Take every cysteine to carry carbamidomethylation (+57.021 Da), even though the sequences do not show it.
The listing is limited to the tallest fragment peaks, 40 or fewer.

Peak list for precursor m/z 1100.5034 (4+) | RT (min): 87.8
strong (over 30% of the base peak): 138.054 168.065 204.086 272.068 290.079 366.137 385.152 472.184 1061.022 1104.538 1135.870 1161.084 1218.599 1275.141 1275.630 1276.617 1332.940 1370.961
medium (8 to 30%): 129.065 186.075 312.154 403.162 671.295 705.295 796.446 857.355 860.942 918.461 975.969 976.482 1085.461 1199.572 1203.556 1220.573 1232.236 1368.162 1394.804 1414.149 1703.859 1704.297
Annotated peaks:
m/z 860.942: y14(2+)
m/z 918.461: y15(2+)
m/z 975.969: y16(2+)
m/z 1061.022: y18(2+)
m/z 1104.538: y19(2+)
m/z 1161.084: y20(2+)
m/z 1218.599: y21(2+)
m/z 1275.141: y22(2+)
m/z 1368.162: y24(2+)
m/z 1135.870: y31(3+)
m/z 1332.940: y37(3+)
m/z 290.079: b2
m/z 403.162: b3
m/z 705.295: b6
m/z 1232.236: b34(3+)
m/z 1703.859: y14-NH3
m/z 272.068: b2-H2O
m/z 385.152: b3-H2O
m/z 472.184: b4-H2O
Peptide matches:
#1 ECISSQSSDPKDASGDGELDLSGIDDLEIDRYILNESEAR (prob. 90%)
Modifications: only the fixed ones
Elemental formula: C180H288N50O76S
Precursor mass error: -1.9 ppm
Matched intensity: 54%
Backbone bonds with an ion: 14 of 39
From protein: Transcription factor IIIB 90 kDa subunit (BRF1, Q92994)

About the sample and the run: The sample under study is from Homo sapiens. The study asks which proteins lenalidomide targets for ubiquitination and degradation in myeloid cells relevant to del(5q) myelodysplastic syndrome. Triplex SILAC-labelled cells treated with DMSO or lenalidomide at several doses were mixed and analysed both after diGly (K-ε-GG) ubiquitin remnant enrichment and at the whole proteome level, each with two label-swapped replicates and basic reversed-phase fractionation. Sample conditions: extract: whole proteome; method: triplex SILAC (light/medium/heavy), basic reversed-phase fractionation, Q Exactive; silac mix: light lenalidomide 1 uM, medium lenalidomide 10 uM, heavy DMSO; fraction: 21. The digesting enzyme was trypsin. The spectra were recorded with HCD fragmentation.